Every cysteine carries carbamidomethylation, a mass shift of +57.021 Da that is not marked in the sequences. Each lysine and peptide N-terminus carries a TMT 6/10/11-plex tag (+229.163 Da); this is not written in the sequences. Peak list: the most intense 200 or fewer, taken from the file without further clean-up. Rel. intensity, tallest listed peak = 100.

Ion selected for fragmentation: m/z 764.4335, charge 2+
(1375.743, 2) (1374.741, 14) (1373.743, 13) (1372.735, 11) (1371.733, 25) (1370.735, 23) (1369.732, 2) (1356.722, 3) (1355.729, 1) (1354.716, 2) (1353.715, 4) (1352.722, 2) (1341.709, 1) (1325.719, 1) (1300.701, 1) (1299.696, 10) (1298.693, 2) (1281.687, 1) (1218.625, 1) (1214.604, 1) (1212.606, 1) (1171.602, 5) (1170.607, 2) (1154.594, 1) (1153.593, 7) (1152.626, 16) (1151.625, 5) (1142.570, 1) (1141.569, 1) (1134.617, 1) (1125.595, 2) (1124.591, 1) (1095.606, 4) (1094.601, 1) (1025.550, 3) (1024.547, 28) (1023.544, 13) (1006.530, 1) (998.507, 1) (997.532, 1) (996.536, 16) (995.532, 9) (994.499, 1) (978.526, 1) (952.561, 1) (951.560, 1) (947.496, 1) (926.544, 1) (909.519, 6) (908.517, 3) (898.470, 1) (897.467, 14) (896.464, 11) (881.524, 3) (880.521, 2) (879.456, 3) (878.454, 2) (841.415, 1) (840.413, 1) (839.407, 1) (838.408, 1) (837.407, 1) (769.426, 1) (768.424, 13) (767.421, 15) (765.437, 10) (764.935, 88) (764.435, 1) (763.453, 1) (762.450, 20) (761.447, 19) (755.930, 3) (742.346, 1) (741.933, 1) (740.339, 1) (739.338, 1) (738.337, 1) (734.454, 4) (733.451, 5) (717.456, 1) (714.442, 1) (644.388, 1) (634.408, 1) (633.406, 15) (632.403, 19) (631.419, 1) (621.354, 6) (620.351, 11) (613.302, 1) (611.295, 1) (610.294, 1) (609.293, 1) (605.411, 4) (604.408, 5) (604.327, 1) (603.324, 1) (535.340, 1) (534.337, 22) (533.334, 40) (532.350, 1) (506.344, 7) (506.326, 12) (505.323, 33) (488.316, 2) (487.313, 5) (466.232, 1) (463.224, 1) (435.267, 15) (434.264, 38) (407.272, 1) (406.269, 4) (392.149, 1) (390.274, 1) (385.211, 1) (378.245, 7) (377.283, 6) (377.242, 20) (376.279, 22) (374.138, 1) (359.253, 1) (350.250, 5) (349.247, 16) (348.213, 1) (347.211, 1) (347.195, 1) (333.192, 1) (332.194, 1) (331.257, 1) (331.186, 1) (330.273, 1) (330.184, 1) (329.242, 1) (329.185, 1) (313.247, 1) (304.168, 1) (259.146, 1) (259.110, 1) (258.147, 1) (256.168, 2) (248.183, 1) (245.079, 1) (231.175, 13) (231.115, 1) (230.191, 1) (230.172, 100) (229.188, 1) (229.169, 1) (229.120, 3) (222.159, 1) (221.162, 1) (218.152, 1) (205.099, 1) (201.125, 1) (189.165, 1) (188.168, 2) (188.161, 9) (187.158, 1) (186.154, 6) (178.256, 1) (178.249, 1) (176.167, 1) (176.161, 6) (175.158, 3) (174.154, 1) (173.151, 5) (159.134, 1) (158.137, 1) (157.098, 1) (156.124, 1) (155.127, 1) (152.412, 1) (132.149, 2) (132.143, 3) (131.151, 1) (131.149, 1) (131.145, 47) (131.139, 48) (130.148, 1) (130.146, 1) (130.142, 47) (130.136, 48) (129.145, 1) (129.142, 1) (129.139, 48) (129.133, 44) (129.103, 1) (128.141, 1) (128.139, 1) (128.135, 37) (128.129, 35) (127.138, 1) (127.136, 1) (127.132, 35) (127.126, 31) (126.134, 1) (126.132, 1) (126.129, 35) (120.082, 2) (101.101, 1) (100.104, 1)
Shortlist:
1) FGVVEFDEK: high
Modifications: only the fixed ones | Monoisotopic mass: 1526.8386 Da | Error: +9.0 ppm | Matched intensity: 69% | Backbone bonds with an ion: 8 of 8 | Residues the ladder does not order: none
Annotated peaks: F immonium = 120.08 | reporter = 126.13 | reporter = 126.13 | reporter = 126.13 | reporter = 127.13 | reporter = 127.13 | reporter = 127.14 | reporter = 127.14 | reporter = 128.13 | reporter = 128.14 | reporter = 128.14 | reporter = 128.14 | GV-CO internal = 129.10 | reporter = 129.13 | reporter = 129.14 | reporter = 129.14 | reporter = 129.15 | reporter = 130.14 | reporter = 130.14 | reporter = 130.15 | reporter = 130.15 | reporter = 131.14 | reporter = 131.15 | reporter = 131.15 | reporter = 131.15 | GV internal = 157.10 | VE-CO internal = 201.13 | VE internal = 229.12 | cleaved tag = 230.17 | cleaved tag 13C = 231.18 | DE internal = 245.08 | GVV internal = 256.17 | a1 = 349.25 | a1 13C = 350.25 | y1-NH3 = 359.25 | EFD-H2O internal = 374.14 | y1 = 376.28 | b1 = 377.24 | y1 13C = 377.28 | b1 13C = 378.25 | GVVE internal = 385.21 | EFD internal = 392.15 | a2 = 406.27 | a2 13C = 407.27 | b2 = 434.26 | b2 13C = 435.27 | y2-H2O = 487.31 | y2-H2O 13C = 488.32 | y2 = 505.32 | y2 13C = 506.33 | b3 = 533.33 | b3 13C = 534.34 | b3 13C2 = 535.34 | y3-NH3 = 603.32 | a4 = 604.41 | a4 13C = 605.41 | y3 = 620.35 | y3 13C = 621.35 | b4 = 632.40 | b4 13C = 633.41 | b4 13C2 = 634.41 | a5 = 733.45 | a5 13C = 734.45 | b5 = 761.45 | precursor^2 = 764.44 | y4 = 767.42 | y4 13C = 768.42 | y4 13C2 = 769.43 | y5-H2O = 878.45 | a6 = 880.52 | y5 = 896.46 | b6 = 908.52 | y6 = 995.53 | b7 = 1023.54 | y7 = 1094.60 | y8 = 1151.63

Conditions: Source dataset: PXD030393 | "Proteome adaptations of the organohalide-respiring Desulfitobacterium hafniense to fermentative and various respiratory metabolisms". Sample species: Desulfitobacterium hafniense DCB-2. Sample conditions: strain: DCB-2; material: cells; extract: OFF-Gel peptide fraction; fraction: 01. Peptides were produced with trypsin as the protease. Fragmentation: HCD; instrument: Orbitrap Fusion Lumos.